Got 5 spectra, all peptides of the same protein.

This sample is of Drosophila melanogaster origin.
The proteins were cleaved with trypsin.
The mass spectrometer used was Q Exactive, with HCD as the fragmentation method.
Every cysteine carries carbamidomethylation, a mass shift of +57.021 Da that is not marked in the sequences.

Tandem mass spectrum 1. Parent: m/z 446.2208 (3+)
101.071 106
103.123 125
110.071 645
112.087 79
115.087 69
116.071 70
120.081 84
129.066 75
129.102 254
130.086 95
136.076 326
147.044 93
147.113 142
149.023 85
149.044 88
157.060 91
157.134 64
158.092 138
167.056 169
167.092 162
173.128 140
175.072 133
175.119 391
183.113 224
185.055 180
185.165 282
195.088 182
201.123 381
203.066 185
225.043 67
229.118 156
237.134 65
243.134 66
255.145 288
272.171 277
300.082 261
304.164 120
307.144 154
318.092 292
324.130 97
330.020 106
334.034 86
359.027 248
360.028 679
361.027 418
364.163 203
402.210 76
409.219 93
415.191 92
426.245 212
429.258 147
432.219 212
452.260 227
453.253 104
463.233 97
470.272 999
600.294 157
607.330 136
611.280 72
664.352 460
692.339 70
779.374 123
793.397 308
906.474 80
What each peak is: 175.119 -> y1 +R; 272.171 -> y2 +P; 470.272 -> y4 +PT; 607.330 -> y5 +H; 664.352 -> y6 +G; 793.397 -> y7 +E; 906.474 -> y8 +L; 229.118 -> b2 +ID; 158.092 -> y1-17; 255.145 -> y2-17; 452.260 -> y4-18; 201.123 -> a2; 300.082 -> int DSD-18; 318.092 -> int DSD; 324.130 -> int EGH; 110.071 -> Imm-H; 112.087 -> Imm-R-17
Leading candidate: IDSDLEGHPTPR
Assignment confidence: very high, 99%

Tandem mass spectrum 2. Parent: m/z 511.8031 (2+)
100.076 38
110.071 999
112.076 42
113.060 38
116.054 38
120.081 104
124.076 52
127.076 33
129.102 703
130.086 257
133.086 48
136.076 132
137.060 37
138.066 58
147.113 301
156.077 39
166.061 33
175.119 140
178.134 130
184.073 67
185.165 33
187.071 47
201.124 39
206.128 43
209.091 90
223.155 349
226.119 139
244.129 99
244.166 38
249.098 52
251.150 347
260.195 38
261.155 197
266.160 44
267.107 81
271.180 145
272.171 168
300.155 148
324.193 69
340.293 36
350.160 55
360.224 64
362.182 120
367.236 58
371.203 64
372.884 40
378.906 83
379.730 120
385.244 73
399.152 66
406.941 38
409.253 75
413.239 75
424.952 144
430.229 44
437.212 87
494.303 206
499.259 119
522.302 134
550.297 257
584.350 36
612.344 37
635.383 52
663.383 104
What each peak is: 147.113 -> y1 +K; 261.155 -> y2 +N; 360.224 -> y3 +V; 251.150 -> b2 +HL; 437.212 -> b4 +EG; 550.297 -> b5 +L; 663.383 -> b6 +I; 129.102 -> y1-18; 130.086 -> y1-17; 244.129 -> y2-17; 362.182 -> b3-18; 223.155 -> a2; 522.302 -> a5; 635.383 -> a6; 187.071 -> int EG; 300.155 -> int LEG; 413.239 -> int LEGL; 110.071 -> Imm-H
Leading candidate: HLEGLIVNK
Assignment confidence: very high, 99%

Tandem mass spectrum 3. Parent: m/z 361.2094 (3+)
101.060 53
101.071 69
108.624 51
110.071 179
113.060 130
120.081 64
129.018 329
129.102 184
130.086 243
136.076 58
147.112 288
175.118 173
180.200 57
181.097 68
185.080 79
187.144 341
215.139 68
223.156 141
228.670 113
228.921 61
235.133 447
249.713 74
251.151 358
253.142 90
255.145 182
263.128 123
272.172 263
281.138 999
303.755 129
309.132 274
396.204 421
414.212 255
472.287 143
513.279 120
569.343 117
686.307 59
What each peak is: 175.118 -> y1 +R; 272.172 -> y2 +P; 472.287 -> y4 +TV; 569.343 -> y5 +P; 251.151 -> b2 +HL; 414.212 -> b3 +Y; 513.279 -> b4 +V; 255.145 -> y2-17; 396.204 -> b3-18; 223.156 -> a2; 110.071 -> Imm-H; 136.076 -> Imm-Y
Leading candidate: HLYVPTVPR
Assignment confidence: very high, 99%

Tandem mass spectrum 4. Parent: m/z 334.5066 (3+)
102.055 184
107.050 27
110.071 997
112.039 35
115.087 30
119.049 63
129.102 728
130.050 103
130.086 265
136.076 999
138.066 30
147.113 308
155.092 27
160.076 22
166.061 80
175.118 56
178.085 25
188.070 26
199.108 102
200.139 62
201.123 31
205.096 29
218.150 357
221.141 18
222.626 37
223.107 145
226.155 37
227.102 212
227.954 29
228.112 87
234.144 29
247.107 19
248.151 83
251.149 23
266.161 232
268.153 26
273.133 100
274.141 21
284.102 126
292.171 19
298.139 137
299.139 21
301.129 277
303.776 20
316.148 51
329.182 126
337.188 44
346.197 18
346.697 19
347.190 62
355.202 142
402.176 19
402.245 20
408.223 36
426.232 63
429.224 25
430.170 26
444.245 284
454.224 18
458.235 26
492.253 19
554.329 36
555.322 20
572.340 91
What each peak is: 147.113 -> y1 +K; 218.150 -> y2 +A; 347.190 -> y3 +E; 444.245 -> y4 +P; 222.626 -> y4(2+); 572.340 -> y5 +K; 355.202 -> y6(2+) +H; 130.050 -> b1 +(ac)-S; 430.170 -> b3 +YH; 129.102 -> y1-18; 130.086 -> y1-17; 200.139 -> y2-18; 201.123 -> y2-17; 329.182 -> y3-18; 426.232 -> y4-18; 554.329 -> y5-18; 346.197 -> y6-18(2+); 102.055 -> a1; 402.176 -> a3; 199.108 -> int PE-28; 226.155 -> int KP; 227.102 -> int PE; 266.161 -> int HK; 273.133 -> int YH-28; 298.139 -> int PEA; 301.129 -> int YH; 429.224 -> int YHK; 492.253 -> int HKPE; 110.071 -> Imm-H; 136.076 -> Imm-Y
Leading candidate: (ac)-SYHKPEAK
Assignment confidence: very high, 99%

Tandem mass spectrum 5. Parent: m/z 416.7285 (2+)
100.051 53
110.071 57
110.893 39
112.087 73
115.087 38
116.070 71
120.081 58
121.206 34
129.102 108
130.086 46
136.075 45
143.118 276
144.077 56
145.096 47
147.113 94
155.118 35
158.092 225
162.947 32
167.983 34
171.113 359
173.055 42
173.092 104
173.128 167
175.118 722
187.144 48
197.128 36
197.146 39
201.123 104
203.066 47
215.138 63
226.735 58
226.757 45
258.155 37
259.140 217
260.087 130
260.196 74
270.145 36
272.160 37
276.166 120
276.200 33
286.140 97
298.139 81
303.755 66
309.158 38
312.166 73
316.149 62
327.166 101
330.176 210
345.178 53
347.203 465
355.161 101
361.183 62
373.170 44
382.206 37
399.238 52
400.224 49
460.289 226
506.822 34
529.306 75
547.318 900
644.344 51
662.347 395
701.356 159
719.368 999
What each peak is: 175.118 -> y1 +R; 276.166 -> y2 +T; 347.203 -> y3 +A; 460.289 -> y4 +I; 547.318 -> y5 +S; 662.347 -> y6 +D; 719.368 -> y7 +G; 171.113 -> b2 +LG; 286.140 -> b3 +D; 373.170 -> b4 +S; 158.092 -> y1-17; 258.155 -> y2-18; 259.140 -> y2-17; 330.176 -> y3-17; 529.306 -> y5-18; 701.356 -> y7-18; 355.161 -> b4-18; 143.118 -> a2; 345.178 -> a4; 145.096 -> int AT-28; 173.055 -> int GD; 173.092 -> int AT; 173.128 -> int SI-28; 201.123 -> int SI; 203.066 -> int DS; 260.087 -> int GDS; 272.160 -> int SIA; 298.139 -> int DSI-18; 316.149 -> int DSI; 112.087 -> Imm-R-17
Leading candidate: LGDSIATR
Assignment confidence: very high, 99%

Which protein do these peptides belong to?
transketolase (Tkt, Q9VHN7).

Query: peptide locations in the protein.
SYHKPEAK (2-9), IDSDLEGHPTPR (102-113), HLEGLIVNK (274-282), LGDSIATR (315-322), HLYVPTVPR (590-598).

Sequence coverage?
Together they cover 46 out of 626 residues (7%).